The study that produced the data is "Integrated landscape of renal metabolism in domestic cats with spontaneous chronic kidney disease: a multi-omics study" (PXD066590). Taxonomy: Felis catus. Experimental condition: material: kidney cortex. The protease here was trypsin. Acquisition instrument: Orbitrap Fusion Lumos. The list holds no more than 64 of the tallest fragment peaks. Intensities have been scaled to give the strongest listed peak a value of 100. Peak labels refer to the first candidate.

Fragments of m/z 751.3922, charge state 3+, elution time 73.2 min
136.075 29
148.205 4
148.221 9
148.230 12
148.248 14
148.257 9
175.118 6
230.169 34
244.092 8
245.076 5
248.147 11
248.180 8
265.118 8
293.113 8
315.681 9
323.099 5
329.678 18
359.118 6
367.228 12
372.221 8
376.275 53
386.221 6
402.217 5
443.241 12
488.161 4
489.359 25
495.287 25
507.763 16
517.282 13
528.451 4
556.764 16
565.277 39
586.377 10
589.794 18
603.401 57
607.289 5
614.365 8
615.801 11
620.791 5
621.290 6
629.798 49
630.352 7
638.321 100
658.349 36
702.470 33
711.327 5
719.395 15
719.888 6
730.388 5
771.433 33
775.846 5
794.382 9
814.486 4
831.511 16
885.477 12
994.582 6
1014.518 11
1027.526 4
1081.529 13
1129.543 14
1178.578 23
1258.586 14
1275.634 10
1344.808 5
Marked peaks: 603.401 -> y3; 376.275 -> y1; 629.798 -> b8²⁺; 565.277 -> b7²⁺; 658.349 -> b3; 230.169 -> intact tag; 702.470 -> y4; 771.433 -> b4; 136.075 -> imm Y; 489.359 -> y2; 495.287 -> b2; 329.678 -> b3²⁺; 831.511 -> y5; 556.764 -> b7-NH3²⁺; 507.763 -> b6²⁺; 1129.543 -> b7; 1258.586 -> b8; 885.477 -> b5; 443.241 -> b5²⁺; 367.228 -> b1; 248.147 -> b2²⁺; 1014.518 -> b6; 586.377 -> y3-NH3; 244.092 -> int NE; 293.113 -> int EY; 265.118 -> int EY-CO; 630.352 -> a3; 621.290 -> b8-NH3²⁺; 994.582 -> y6; 386.221 -> b4²⁺; 359.118 -> int NED; 711.327 -> b9²⁺; 775.846 -> b10²⁺; 620.791 -> b8-H2O²⁺; 245.076 -> int ED; 814.486 -> y5-NH3; 488.161 -> int NEDE
Sequence: [TMT6plex]-HQYINEDEYEVNLK[TMT6plex] (99%)
Mods: a TMT 6/10/11-plex tag on the N-terminus and a TMT 6/10/11-plex tag on K14 | Monoisotopic mass: 2251.1527 Da | Mass error: +0.9 ppm | Intensity explained: 66% | Backbone bonds with an ion: 13 of 13 | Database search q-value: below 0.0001 | Protein match: Ubiquitin carboxyl-terminal hydrolase 7 (USP7, A0ABI7WNU8) | Protein positions: 1053-1066 | Residues the ladder does not order: none